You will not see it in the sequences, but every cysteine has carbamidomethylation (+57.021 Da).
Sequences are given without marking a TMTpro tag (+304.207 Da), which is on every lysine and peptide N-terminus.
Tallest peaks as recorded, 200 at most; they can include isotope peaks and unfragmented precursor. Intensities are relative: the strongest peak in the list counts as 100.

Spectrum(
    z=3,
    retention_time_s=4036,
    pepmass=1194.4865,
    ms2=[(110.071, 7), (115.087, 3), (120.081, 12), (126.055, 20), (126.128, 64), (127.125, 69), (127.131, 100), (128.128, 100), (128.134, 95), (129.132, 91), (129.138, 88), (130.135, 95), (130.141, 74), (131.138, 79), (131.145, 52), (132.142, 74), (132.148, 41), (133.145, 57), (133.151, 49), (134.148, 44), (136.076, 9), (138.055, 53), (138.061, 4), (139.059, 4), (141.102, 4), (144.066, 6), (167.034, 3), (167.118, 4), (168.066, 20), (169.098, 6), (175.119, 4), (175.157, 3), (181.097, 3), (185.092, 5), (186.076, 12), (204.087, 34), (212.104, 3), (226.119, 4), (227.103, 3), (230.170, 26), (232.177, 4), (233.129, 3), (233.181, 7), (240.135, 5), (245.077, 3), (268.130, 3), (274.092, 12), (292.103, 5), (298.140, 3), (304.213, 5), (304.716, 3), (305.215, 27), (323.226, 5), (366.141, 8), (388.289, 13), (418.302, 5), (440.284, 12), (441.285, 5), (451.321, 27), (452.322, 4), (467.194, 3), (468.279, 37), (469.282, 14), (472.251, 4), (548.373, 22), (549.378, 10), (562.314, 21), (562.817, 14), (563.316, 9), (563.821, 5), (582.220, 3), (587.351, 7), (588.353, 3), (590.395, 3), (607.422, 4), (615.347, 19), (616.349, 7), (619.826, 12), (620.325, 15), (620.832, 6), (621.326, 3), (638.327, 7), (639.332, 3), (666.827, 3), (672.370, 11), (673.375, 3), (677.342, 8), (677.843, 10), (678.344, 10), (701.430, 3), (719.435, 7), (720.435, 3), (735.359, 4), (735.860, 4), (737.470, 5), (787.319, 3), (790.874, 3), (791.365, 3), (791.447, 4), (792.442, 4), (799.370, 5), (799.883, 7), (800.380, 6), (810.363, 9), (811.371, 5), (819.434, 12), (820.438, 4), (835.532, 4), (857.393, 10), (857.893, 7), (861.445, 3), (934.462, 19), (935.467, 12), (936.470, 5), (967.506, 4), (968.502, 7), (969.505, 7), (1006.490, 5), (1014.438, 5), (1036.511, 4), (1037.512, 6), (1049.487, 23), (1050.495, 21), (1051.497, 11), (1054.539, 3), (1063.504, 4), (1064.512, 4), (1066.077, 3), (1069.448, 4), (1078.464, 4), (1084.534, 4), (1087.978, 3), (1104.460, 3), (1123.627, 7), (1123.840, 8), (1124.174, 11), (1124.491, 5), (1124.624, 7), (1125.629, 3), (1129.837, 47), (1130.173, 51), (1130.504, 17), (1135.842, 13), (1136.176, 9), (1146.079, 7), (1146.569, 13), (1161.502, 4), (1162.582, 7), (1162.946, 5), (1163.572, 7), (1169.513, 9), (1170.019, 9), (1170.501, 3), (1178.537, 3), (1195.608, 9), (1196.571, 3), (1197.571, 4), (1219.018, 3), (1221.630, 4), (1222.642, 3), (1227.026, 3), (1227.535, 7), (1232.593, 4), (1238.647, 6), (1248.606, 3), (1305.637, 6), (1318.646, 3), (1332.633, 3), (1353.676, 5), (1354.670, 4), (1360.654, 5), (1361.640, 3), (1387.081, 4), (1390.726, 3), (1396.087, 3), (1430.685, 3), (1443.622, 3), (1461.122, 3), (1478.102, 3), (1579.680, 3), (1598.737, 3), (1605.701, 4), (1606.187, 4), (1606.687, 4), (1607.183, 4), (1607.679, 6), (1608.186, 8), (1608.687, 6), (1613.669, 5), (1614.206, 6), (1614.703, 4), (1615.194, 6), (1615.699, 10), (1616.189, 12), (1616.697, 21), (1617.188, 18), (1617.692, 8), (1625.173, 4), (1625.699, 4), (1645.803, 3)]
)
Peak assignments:
y1 +K 451.321
y2 +R 607.422
y2++ 304.213
y4 +VE 835.532
y6 +CQ 1123.627
y6++ 562.314
y7 +D 1238.647
y7++ 619.826
y8 +D 1353.676
y8++ 677.342
y10++ +ED 799.370
b1 +Y 468.279
b2 +F 615.347
b3 +G 672.370
b4 +F 819.434
b5 +D 934.462
b6 +D 1049.487
b7 +L 1162.582
y2-NH3 590.395
y3-NH3 719.435
y7-NH3 1221.630
y10-NH3++ 790.874
b9-H3PO4 1360.654
a1 440.284
a2 587.351
internal FGFD 467.194
imm F 120.081
imm Y 136.076
whole tag 305.215
reporter 126.128
reporter 127.125
reporter 127.131
reporter 128.128
reporter 128.134
reporter 129.132
reporter 129.138
reporter 130.135
reporter 130.141
reporter 131.138
reporter 131.145
reporter 132.142
reporter 132.148
reporter 133.145
reporter 133.151
reporter 134.148
y2++ isotope 304.716
a1 isotope 441.285
y1 isotope 452.322
b1 isotope 469.282
y6++ isotope 562.817
y6++ 2nd isotope 563.316
y6++ 3rd isotope 563.821
a2 isotope 588.353
b2 isotope 616.349
y7++ isotope 620.325
y7++ 2nd isotope 620.832
b3 isotope 673.375
y8++ isotope 677.843
y8++ 2nd isotope 678.344
y3-NH3 isotope 720.435
b4 isotope 820.438
b5 isotope 935.467
b5 2nd isotope 936.470
b6 isotope 1050.495
b6 2nd isotope 1051.497
y7-NH3 isotope 1222.642
y8 isotope 1354.670
Leading candidate: YFGFDDLS[Phospho]ES[Phospho]EDDEDDDCQVERK (0.99)
Mods: phosphorylation on S8 and phosphorylation on S10
Formula: C132[13C]14H217N31[15N]4O63P2S
Precursor error: -0.6 ppm
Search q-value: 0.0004
Protein match: Wings apart-like protein homolog (WAPL, Q7Z5K2)
Neutral mass: 3580.438 Da
Residues whose order the peaks leave open: S8-D13, E14-D15, C18-Q19, V20-E21

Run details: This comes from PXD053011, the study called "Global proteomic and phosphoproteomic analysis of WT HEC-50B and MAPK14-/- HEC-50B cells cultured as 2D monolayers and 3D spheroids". The sample under study is from Homo sapiens. Sample details: strain: HEC-50B; material: cells; time: 12 days culture; extract: phosphopeptides (Fe-NTA enrichment); mixed conditions: wild type and MAPK14 knockout, 2D monolayer and 3D spheroid; fraction: 2. Proteolysis: trypsin. Fragment spectra were generated by HCD and measured on Orbitrap Exploris 480.